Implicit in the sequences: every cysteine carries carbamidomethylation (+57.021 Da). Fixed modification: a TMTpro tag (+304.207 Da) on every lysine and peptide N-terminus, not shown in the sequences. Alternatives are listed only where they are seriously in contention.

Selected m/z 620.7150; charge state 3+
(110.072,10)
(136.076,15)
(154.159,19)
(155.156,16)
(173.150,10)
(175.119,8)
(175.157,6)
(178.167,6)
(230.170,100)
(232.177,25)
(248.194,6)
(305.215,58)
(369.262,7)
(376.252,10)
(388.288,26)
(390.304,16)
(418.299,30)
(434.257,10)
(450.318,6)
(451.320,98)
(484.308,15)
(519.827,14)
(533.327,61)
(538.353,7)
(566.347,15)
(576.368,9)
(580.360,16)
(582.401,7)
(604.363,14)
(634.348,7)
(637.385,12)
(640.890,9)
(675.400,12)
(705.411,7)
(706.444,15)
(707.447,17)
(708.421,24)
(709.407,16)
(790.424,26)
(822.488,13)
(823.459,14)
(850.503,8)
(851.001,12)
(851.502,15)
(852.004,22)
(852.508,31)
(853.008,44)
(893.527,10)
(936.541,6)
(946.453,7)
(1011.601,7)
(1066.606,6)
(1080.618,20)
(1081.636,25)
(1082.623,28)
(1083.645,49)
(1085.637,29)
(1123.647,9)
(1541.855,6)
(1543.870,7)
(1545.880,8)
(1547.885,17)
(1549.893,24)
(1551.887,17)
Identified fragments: 451.320 is y1 | 580.360 is y2 | 709.407 is y3 | 822.488 is y4 | 893.527 is y5 | 369.262 is b1^2+ | 484.308 is b3^2+ | 519.827 is b4^2+ | 576.368 is b5^2+ | 640.890 is b6^2+ | 705.411 is b7^2+ | 305.215 is whole tag
Putative peptide: KTEALEEK
Assignment confidence: confident
Mods: only the fixed ones | Molecular formula: C64[13C]21H145N13[15N]6O25 | Mass error: +2.5 ppm | Matched intensity: 22% | Backbone bonds with an ion: 6 of 7 | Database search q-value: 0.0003 | Protein match: Cytosolic calcium-binding protein 3 (CCaP3, Q9LX34) | Neutral mass: 1859.123 Da | Residues the ladder does not order: T2-E3

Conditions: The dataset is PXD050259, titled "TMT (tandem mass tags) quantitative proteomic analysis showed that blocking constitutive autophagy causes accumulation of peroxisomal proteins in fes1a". Taxonomy: Arabidopsis thaliana. Experimental condition: material: seedlings; medium: MS solid medium. Protease for the digest: trypsin. Instrument: Q Exactive HF; fragmentation: HCD.